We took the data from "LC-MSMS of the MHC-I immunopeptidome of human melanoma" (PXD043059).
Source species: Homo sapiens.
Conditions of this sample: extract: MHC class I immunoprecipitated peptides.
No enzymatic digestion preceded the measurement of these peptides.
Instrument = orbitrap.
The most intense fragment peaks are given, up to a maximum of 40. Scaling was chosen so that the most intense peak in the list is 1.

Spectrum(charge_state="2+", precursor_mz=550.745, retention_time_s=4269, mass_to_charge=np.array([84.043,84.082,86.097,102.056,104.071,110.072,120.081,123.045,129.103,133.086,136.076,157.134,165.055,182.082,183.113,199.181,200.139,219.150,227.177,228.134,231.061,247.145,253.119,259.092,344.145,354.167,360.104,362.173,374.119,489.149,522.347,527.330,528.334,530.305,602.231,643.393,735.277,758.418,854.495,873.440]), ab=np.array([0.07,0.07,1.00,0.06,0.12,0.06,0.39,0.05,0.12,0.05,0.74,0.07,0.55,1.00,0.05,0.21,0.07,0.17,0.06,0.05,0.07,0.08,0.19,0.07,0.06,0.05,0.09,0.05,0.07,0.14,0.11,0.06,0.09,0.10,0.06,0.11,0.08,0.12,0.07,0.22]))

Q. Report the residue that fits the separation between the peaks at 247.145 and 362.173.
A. Between the peaks lies a gap of 115.028, matching aspartate (D), for which the residue mass is 115.027.

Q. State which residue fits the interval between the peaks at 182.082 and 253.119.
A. Peak-to-peak difference 71.037; matches alanine (A), residue mass 71.037.

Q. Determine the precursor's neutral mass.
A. It is 1099.475 Da, since (m/z − 1.00728) × 2 gives that value.

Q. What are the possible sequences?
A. FVDDEELAY 0.98

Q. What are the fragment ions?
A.
* 84.043 = imm E-H2O
* 86.097 = imm L/I
* 102.056 = imm E
* 120.081 = imm F
* 136.076 = imm Y
* 182.082 = y1
* 219.150 = a2
* 231.061 = int. DD
* 247.145 = b2
* 253.119 = y2
* 259.092 = int. EE
* 360.104 = int. DDE
* 362.173 = b3
* 374.119 = int. DEE
* 489.149 = int. DDEE

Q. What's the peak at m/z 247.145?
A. The ion b2 accounts for m/z 247.145: the first 2 residues (FV), charge 1+.

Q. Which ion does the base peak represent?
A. That peak, m/z 182.082, is y1: the last residue (Y), charge 1+.

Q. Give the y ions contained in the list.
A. y1 and y2.